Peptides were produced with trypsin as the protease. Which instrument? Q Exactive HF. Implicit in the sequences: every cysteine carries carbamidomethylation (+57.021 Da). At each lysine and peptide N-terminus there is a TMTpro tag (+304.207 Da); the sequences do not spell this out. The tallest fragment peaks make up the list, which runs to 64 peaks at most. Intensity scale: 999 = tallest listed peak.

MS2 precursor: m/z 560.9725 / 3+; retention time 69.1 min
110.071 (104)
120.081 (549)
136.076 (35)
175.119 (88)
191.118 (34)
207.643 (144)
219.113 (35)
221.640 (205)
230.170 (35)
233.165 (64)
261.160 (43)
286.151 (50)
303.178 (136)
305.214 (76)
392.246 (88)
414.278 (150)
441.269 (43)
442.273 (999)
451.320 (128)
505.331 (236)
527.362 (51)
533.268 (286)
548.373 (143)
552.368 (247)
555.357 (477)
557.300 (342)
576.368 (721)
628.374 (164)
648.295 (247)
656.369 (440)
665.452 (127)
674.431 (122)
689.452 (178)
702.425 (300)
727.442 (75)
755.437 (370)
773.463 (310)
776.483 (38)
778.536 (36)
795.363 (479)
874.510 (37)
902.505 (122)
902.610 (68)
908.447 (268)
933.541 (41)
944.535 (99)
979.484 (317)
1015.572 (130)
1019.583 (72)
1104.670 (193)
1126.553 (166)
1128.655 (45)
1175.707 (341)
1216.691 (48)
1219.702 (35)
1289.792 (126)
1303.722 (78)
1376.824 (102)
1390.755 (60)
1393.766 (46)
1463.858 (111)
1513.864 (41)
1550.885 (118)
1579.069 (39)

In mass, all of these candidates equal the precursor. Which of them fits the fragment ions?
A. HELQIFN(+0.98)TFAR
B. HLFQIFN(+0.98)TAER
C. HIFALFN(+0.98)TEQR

Option: C; peptide: HIFALFN(+0.98)TEQR. Count the b and y ions that match: 3 for A, 7 for B and 13 for C.

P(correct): 0.99
Annotated peaks: [(110.071, "imm(H)"), (120.081, "imm(F)"), (175.119, "y1"), (191.118, "FA-CO internal"), (219.113, "FA internal"), (221.640, "b1²⁺"), (233.165, "IF-CO internal"), (261.160, "IF internal"), (286.151, "y2-NH3"), (303.178, "y2"), (305.214, "cleaved tag"), (414.278, "a1"), (442.273, "b1"), (527.362, "a2"), (533.268, "y4"), (555.357, "b2"), (648.295, "y5"), (674.431, "a3"), (702.425, "b3"), (773.463, "b4"), (795.363, "y6"), (908.447, "y7"), (979.484, "y8"), (1126.553, "y9")]